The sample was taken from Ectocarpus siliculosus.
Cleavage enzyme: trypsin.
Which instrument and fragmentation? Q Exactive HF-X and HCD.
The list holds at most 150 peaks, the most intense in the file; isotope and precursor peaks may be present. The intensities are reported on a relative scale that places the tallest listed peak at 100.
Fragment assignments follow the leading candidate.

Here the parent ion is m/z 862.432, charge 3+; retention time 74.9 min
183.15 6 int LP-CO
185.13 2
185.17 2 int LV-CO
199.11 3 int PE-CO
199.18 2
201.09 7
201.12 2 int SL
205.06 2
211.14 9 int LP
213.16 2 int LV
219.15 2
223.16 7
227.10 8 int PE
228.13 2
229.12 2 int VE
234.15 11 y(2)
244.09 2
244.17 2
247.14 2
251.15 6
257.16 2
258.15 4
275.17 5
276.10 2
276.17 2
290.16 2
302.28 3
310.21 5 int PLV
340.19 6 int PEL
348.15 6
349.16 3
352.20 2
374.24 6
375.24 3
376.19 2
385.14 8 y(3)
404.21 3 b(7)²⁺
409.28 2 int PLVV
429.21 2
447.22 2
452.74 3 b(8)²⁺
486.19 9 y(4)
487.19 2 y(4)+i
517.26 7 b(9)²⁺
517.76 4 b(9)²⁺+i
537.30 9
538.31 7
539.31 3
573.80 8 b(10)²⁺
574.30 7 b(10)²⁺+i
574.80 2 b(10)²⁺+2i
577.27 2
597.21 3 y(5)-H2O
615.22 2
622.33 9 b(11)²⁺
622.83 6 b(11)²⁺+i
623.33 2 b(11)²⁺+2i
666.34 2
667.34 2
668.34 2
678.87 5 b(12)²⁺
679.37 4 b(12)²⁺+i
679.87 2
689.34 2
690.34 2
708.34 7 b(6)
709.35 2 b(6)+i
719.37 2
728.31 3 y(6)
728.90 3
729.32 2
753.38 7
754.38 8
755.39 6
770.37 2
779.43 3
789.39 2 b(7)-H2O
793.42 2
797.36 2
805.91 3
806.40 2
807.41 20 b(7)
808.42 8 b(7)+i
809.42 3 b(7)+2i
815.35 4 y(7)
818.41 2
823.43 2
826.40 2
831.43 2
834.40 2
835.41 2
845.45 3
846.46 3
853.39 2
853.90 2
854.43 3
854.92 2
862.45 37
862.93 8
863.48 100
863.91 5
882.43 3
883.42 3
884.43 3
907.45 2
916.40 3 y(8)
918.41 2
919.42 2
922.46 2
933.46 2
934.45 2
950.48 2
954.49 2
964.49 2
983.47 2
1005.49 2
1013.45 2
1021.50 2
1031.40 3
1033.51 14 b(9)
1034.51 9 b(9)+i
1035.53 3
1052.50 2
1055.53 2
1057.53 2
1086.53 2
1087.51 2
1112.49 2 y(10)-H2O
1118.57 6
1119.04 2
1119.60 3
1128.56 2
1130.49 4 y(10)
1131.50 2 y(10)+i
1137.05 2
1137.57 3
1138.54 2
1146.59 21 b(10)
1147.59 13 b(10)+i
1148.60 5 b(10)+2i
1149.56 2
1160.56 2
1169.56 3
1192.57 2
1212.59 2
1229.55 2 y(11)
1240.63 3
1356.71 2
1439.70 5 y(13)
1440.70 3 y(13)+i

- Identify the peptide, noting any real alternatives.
  GHRVEEVPELPLVVDTSLETC(+47.98)SK, 0.90

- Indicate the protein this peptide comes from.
  Large ribosomal subunit protein uL4 C-terminal domain-containing protein (Esi_0454_0002, D7G1N6), residues 139 to 161.